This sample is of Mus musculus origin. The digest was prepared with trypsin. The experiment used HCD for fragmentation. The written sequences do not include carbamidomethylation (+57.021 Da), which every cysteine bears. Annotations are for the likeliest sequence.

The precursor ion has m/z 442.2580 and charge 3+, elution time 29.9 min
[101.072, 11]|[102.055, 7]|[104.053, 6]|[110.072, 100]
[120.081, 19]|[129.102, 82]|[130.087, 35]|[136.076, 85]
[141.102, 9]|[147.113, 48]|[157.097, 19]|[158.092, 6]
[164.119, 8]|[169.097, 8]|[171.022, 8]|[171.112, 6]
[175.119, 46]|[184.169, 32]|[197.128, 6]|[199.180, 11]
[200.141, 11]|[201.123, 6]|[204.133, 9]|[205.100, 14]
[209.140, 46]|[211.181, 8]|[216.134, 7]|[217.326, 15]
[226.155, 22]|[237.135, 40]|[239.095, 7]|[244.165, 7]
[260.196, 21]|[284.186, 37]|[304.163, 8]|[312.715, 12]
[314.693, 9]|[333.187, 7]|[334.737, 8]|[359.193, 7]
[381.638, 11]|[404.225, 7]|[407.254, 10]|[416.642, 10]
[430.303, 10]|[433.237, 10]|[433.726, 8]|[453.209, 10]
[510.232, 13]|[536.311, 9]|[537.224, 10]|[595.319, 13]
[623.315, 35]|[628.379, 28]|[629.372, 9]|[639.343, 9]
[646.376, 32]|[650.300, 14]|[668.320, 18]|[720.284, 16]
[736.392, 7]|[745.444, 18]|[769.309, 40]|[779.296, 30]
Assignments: [(129.102, "y1-H2O"), (130.087, "y1-NH3"), (147.113, "y1"), (226.155, "a2"), (314.693, "y6(2+)"), (433.237, "b8(2+)"), (536.311, "y10(2+)"), (628.379, "y6")]
Possible identities:
1. [Delta:H(2)C(2)]-NILDSKPAANKK | 0.35